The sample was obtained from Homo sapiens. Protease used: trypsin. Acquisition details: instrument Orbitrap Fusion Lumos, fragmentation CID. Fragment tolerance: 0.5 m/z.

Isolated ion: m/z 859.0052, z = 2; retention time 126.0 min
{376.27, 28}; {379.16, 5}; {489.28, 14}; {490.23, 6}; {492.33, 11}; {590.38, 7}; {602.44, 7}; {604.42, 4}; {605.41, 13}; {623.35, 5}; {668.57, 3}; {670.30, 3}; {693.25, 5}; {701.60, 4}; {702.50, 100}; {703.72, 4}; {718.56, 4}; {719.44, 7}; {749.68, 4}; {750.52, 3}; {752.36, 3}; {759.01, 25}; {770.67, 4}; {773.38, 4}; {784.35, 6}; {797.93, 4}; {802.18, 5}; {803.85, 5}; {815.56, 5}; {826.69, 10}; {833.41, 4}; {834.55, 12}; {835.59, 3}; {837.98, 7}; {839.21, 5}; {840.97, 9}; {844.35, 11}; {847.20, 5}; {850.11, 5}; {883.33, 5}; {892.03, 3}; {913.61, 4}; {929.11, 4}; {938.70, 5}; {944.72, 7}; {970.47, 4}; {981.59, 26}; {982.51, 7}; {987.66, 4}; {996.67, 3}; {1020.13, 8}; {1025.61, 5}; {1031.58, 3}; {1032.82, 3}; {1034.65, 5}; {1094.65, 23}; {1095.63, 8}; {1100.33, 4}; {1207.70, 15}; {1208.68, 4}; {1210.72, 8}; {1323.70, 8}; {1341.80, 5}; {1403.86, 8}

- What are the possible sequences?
  ISLPVILM(+15.99)DETLK(+229.16)
Confidence: high, 99%

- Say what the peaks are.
  376.27: y(1)
489.28: y(2)
590.38: y(3)
719.44: y(4)
834.55: y(5)
981.59: y(6)
1094.65: y(7)
1207.70: y(8)
604.42: y(8)^2+
1403.86: y(10)
702.50: y(10)^2+
759.01: y(11)^2+
623.35: b(6)
1341.80: b(12)
492.33: b(5)-18
605.41: b(6)-18
718.56: b(7)-18
1210.72: b(11)-18
1323.70: b(12)-18
850.11: parent-18^2+
490.23: y(2) isotope
835.59: y(5) isotope
982.51: y(6) isotope
1095.63: y(7) isotope
1208.68: y(8) isotope

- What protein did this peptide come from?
  Sarcoplasmic/endoplasmic reticulum calcium ATPase 2 (ATP2A2, P16615), residues 972 to 984.

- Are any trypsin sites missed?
  Missed sites: 0.

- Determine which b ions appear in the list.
  b6 and b12.